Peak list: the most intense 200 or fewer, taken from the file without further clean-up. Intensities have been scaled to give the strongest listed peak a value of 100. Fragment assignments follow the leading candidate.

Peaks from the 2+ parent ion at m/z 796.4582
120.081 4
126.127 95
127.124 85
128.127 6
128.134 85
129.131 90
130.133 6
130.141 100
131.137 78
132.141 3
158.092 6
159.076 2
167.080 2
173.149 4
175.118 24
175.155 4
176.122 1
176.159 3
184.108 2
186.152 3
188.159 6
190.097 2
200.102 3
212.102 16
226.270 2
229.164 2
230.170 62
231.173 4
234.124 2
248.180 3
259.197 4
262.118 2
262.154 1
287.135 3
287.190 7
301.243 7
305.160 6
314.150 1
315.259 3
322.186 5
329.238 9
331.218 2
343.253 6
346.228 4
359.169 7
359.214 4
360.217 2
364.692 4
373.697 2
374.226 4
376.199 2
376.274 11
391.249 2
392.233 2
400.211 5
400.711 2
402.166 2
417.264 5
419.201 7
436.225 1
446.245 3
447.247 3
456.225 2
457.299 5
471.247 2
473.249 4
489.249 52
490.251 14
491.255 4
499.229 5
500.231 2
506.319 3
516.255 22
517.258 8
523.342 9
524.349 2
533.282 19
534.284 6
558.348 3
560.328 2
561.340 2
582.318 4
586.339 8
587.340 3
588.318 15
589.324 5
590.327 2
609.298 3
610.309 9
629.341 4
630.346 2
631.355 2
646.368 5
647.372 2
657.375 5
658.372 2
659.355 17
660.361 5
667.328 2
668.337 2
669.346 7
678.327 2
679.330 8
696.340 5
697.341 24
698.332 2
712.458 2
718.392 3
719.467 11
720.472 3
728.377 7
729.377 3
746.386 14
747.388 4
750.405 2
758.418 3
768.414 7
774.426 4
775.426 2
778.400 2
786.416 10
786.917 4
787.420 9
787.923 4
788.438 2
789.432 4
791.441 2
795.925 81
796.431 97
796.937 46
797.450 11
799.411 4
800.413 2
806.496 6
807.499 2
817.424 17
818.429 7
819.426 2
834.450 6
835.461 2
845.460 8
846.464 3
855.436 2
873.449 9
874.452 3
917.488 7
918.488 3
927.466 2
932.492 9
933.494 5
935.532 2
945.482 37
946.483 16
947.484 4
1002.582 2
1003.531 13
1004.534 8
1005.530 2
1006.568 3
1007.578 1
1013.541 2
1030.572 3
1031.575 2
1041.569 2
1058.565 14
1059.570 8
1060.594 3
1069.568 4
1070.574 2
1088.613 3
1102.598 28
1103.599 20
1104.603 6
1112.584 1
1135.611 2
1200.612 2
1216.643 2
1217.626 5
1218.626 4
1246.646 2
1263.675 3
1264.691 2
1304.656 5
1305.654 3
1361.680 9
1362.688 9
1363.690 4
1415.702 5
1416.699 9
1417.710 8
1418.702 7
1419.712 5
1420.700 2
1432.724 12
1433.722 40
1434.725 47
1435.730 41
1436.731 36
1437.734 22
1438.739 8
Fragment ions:
120.081	imm(F)
126.127	tag reporter
127.124	tag reporter
128.127	tag reporter
128.134	tag reporter
129.131	tag reporter
130.133	tag reporter
130.141	tag reporter
131.137	tag reporter
132.141	tag reporter iso1
230.170	tag ion
231.173	tag ion iso1
301.243	a1
329.238	b1
376.274	y1
457.299	b2
506.319	y2-NH3
523.342	y2
524.349	y2 iso1
558.348	a3
586.339	b3
587.340	b3 iso1
657.375	b4
658.372	b4 iso1
719.467	y4
720.472	y4 iso1
758.418	a5
786.416	b5
787.420	b5 iso1
806.496	y5
807.499	y5 iso1
845.460	a6
846.464	a6 iso1
855.436	b6-H2O
873.449	b6
874.452	b6 iso1
935.532	y6
1006.568	y7
1007.578	y7 iso1
1041.569	a8
1069.568	b8
1070.574	b8 iso1
1135.611	y8
1216.643	b9
1246.646	y9-NH3
1263.675	y9
ID: (tmt)-VQEAESPVFK(tmt)
Confidence: 90%
Modified residues: a TMT 6/10/11-plex tag on the N-terminus and a TMT 6/10/11-plex tag on K10
Molecular formula: C67[13C]8H120N14[15N]2O21
Calculated monoisotopic mass: 1590.9023 Da
Precursor error: -0.3 ppm
Share of listed intensity explained: 38%
Bond coverage: 8 of 9
Taxon: Homo sapiens
Order not shown by the fragments: P7-V8

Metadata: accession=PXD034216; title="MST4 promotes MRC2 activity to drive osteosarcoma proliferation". Organism(s): Homo sapiens. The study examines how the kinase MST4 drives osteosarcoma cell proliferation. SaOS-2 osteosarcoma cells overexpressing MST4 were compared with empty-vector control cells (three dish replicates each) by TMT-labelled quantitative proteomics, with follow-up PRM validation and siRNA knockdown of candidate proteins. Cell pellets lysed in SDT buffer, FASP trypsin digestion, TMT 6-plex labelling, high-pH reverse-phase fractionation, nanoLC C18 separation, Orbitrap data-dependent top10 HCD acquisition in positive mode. The sample: strain: SaOS-2; material: osteosarcoma cells; tmt mix: MST4 overexpression and empty vector control, three replicates each. Protein digestion was performed with trypsin. Note that the data were acquired on Orbitrap Fusion with HCD fragmentation.